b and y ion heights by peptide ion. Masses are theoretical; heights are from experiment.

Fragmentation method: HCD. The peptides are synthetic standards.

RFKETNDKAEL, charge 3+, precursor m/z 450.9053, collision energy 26
-----
Masse 132.102 Int. 450 <y1>
Masse 261.145 Int. 30 <y2>
Masse 281.161 Int. 130 <b4²⁺>
Masse 304.177 Int. 90 <b2>
Masse 331.685 Int. 120 <b5²⁺>
Masse 332.182 Int. 50 <y3>
Masse 432.272 Int. 130 <b3>
Masse 446.220 Int. 250 <b7²⁺>
Masse 510.267 Int. 260 <b8²⁺>
Masse 545.786 Int. 500 <b9²⁺>
Masse 561.314 Int. 110 <b4>
Masse 575.304 Int. 190 <y5>
Masse 610.307 Int. 999 <b10²⁺>
Masse 662.362 Int. 50 <b5>
Masse 689.346 Int. 170 <y6>
Masse 790.394 Int. 90 <y7>
Masse 891.432 Int. 70 <b7>
-----

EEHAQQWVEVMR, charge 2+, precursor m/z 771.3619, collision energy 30
-----
Masse 175.119 Int. 350 <y1>
Masse 306.159 Int. 100 <y2>
Masse 396.151 Int. 669 <b3>
Masse 405.228 Int. 100 <y3>
Masse 467.188 Int. 280 <b4>
Masse 534.270 Int. 240 <y4>
Masse 595.247 Int. 80 <b5>
Masse 633.339 Int. 200 <y5>
Masse 642.319 Int. 999 <y10²⁺>
Masse 706.841 Int. 50 <y11²⁺>
Masse 723.306 Int. 50 <b6>
Masse 819.418 Int. 420 <y6>
Masse 947.477 Int. 519 <y7>
Masse 1075.535 Int. 849 <y8>
Masse 1146.572 Int. 799 <y9>
-----

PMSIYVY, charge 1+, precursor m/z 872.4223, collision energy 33
-----
Masse 182.081 Int. 20 <y1>
Masse 229.101 Int. 370 <b2>
Masse 281.150 Int. 50 <y2>
Masse 316.133 Int. 999 <b3>
Masse 429.217 Int. 370 <b4>
Masse 444.213 Int. 10 <y3>
Masse 592.280 Int. 260 <b5>
Masse 691.348 Int. 60 <b6>
-----

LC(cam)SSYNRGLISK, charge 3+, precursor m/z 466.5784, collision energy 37
-----
Masse 147.113 Int. 509 <y1>
Masse 234.145 Int. 999 <y2>
Masse 274.122 Int. 130 <b2>
Masse 347.229 Int. 120 <y3>
Masse 394.243 Int. 30 <y7²⁺>
Masse 469.711 Int. 30 <b8²⁺>
Masse 475.775 Int. 50 <y8²⁺>
Masse 517.334 Int. 40 <y5>
Masse 519.291 Int. 110 <y9²⁺>
Masse 562.807 Int. 190 <y10²⁺>
Masse 642.822 Int. 120 <y11²⁺>
Masse 673.436 Int. 40 <y6>
Masse 787.478 Int. 130 <y7>
Masse 938.415 Int. 290 <b8>
Masse 950.542 Int. 210 <y8>
Masse 1037.574 Int. 200 <y9>
Masse 1051.499 Int. 140 <b9>
Masse 1124.606 Int. 90 <y10>
-----

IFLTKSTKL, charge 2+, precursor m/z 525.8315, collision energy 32
-----
Masse 132.102 Int. 260 <y1>
Masse 260.197 Int. 130 <y2>
Masse 261.160 Int. 679 <b2>
Masse 339.213 Int. 50 <y6²⁺>
Masse 361.245 Int. 100 <y3>
Masse 374.244 Int. 50 <b3>
Masse 395.755 Int. 130 <y7²⁺>
Masse 448.277 Int. 150 <y4>
Masse 460.284 Int. 50 <b8²⁺>
Masse 469.289 Int. 420 <y8²⁺>
Masse 576.372 Int. 200 <y5>
Masse 677.419 Int. 569 <y6>
Masse 790.503 Int. 999 <y7>
Masse 937.572 Int. 559 <y8>
-----

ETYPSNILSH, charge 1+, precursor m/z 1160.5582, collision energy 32
-----
Masse 156.077 Int. 779 <y1>
Masse 231.098 Int. 90 <b2>
Masse 243.109 Int. 919 <y2>
Masse 356.193 Int. 649 <y3>
Masse 394.161 Int. 130 <b3>
Masse 469.277 Int. 250 <y4>
Masse 583.320 Int. 230 <y5>
Masse 670.352 Int. 130 <y6>
Masse 692.289 Int. 140 <b6>
Masse 767.405 Int. 999 <y7>
Masse 805.373 Int. 290 <b7>
Masse 918.457 Int. 80 <b8>
Masse 930.468 Int. 220 <y8>
-----

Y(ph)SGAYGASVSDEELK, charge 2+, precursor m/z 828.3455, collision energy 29
-----
Masse 147.113 Int. 120 <y1>
Masse 260.197 Int. 50 <y2>
Masse 331.069 Int. 100 <b2>
Masse 388.090 Int. 330 <b3>
Masse 459.128 Int. 310 <b4>
Masse 518.282 Int. 100 <y4>
Masse 599.285 Int. 40 <y11²⁺>
Masse 622.191 Int. 110 <b5>
Masse 633.309 Int. 50 <y5>
Masse 679.212 Int. 40 <b6>
Masse 720.341 Int. 290 <y6>
Masse 819.409 Int. 180 <y7>
Masse 906.441 Int. 460 <y8>
Masse 977.479 Int. 200 <y9>
Masse 1034.500 Int. 999 <y10>
Masse 1197.563 Int. 619 <y11>
Masse 1268.600 Int. 110 <y12>
Masse 1325.622 Int. 50 <y13>
-----